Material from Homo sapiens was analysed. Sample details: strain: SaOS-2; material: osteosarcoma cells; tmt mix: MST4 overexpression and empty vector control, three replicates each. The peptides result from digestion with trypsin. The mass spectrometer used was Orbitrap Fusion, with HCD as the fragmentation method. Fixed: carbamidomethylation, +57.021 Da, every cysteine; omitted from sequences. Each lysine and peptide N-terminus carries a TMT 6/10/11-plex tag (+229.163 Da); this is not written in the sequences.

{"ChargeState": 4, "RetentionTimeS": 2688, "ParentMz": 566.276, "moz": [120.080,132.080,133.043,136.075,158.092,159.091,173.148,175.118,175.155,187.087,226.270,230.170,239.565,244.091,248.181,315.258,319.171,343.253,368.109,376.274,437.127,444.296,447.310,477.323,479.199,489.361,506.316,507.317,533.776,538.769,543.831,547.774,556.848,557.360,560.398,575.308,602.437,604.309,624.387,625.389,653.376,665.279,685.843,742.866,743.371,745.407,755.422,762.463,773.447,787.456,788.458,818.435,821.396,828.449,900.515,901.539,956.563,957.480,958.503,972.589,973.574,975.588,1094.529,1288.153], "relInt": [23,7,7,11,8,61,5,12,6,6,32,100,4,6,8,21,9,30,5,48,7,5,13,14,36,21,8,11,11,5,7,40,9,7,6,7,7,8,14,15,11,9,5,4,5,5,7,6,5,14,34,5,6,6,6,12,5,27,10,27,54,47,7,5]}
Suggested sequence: LNQENEHIYNLWCSGR
Match confidence: secure, 99%
Lower-ranked matches: none found
Formula: C95[13C]4H149N28[15N]O30S
Theoretical neutral mass: 2261.0850 Da
Protein: PAT complex subunit CCDC47 (CCDC47, Q96A33)
Residues: 197-212
Species: Homo sapiens
Precursor neutral mass: 2261.075 Da
Fragment matches:
133.043 imm C(cam)
136.075 imm Y
158.092 y1-NH3
159.091 imm W
175.118 y1
230.170 whole tag
315.258 a1
319.171 y3
343.253 b1
479.199 y4
538.769 b7-H2O++
547.774 b7++
557.360 a3
604.309 b8++
665.279 y5
685.843 b9++
742.866 b10++
743.371 b10++ isotope
957.480 b6
1094.529 b7